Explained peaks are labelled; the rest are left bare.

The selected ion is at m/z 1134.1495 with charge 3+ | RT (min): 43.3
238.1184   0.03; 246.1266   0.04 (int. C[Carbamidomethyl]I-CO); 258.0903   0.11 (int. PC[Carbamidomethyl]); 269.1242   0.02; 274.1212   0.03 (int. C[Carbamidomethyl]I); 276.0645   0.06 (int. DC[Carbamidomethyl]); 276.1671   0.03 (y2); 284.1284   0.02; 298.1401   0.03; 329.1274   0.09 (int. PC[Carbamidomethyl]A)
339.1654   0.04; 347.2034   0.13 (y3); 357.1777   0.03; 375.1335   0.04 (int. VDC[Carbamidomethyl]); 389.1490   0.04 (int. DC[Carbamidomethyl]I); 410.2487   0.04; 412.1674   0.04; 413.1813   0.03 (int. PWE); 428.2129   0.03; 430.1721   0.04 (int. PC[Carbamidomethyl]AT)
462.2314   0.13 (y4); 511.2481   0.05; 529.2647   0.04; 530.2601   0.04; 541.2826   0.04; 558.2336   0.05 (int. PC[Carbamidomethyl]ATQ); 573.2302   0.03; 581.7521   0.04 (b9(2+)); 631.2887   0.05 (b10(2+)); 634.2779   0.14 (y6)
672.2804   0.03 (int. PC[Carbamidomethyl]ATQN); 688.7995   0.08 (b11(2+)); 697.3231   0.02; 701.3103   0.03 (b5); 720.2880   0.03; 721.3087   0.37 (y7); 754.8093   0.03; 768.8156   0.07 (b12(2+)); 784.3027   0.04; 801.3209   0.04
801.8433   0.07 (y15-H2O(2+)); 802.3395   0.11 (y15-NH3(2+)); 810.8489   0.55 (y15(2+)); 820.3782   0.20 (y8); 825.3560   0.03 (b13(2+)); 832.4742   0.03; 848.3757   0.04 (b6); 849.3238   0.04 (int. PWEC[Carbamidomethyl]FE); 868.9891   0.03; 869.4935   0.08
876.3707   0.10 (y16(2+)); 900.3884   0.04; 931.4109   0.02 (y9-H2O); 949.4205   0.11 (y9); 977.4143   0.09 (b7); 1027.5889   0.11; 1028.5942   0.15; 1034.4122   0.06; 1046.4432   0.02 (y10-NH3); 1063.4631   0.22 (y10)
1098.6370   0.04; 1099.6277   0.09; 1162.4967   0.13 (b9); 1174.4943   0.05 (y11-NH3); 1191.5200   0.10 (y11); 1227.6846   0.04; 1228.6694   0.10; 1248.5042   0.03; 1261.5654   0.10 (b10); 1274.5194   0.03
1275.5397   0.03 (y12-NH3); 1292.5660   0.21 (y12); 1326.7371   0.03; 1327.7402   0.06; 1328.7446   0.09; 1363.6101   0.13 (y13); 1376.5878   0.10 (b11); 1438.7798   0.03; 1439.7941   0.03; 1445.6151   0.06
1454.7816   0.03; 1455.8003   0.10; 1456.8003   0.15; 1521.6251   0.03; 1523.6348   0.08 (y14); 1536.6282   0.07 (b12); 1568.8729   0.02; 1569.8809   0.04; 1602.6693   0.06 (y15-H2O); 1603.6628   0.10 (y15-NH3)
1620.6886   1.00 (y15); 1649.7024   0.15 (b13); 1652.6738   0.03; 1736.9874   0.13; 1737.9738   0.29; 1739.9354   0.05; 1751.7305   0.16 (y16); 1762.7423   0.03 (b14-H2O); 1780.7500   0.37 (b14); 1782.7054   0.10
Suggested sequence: KPWEC[Carbamidomethyl]FEGQVDC[Carbamidomethyl]IMPC[Carbamidomethyl]ATQNEVSGDDATR
Reliability: 99%
Elemental formula: C140H214N40O51S4 | Calculated monoisotopic mass: 3399.4264 Da | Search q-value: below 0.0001
Likely interfering peptide: ELNATPAIQVEAPVSAGQTVLR (2+, m/z 1132.62): b3 357.1777, b4 428.2129, b5 529.2647, y10 1027.5889, y13 1326.7371

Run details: Sample from Giardia duodenalis assemblage B. Sample details: strain: WBC6; material: trophozoites; genotype: wild type (untransfected); medium: modified TYI-S-33. Protease for the digest: trypsin. Tandem mass spectra were obtained on Q Exactive HF by means of HCD fragmentation.